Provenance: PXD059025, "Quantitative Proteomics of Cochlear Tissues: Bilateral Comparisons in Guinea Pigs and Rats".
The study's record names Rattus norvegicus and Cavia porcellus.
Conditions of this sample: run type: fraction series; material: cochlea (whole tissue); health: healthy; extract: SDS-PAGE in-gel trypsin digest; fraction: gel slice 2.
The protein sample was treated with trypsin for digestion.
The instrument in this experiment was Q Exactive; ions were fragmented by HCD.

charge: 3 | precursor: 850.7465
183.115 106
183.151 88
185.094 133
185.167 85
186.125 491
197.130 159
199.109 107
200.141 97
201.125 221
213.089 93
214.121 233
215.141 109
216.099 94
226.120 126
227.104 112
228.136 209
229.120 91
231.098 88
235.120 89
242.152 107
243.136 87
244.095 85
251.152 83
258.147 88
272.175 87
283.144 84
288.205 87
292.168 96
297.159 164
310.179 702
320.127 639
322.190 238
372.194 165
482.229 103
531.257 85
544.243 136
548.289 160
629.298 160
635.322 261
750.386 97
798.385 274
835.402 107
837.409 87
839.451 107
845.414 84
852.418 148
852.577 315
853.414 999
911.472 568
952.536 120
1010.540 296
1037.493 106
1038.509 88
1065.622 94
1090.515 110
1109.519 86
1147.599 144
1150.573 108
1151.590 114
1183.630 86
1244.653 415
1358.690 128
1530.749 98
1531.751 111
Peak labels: 322.190 y2 +FR, 226.120 y3++ +E, 548.289 y4 +P, 635.322 y5 +S, 798.385 y6 +Y, 911.472 y7 +L, 1010.540 y8 +V, 1147.599 y9 +H, 1244.653 y10 +P, 1358.690 y11 +N, 1530.749 y13 +GD, 214.121 b2 +NV, 531.257 y4-NH3, 1109.519 y20-H2O++, 297.159 b3-H2O, 186.125 a2, 216.099 internal SAG, 244.095 internal AGD, 1531.751 y13 isotope
Rank 1: NVTESPSFSAGDNPHVLYSPEFR
Certainty: 99%
Close rivals: n/a
Mods: none | Elemental formula: C113H164N30O38 | Share of listed intensity explained: 36% | Bonds covered: 12 of 22 | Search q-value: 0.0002 | Measured neutral mass: 2549.218 Da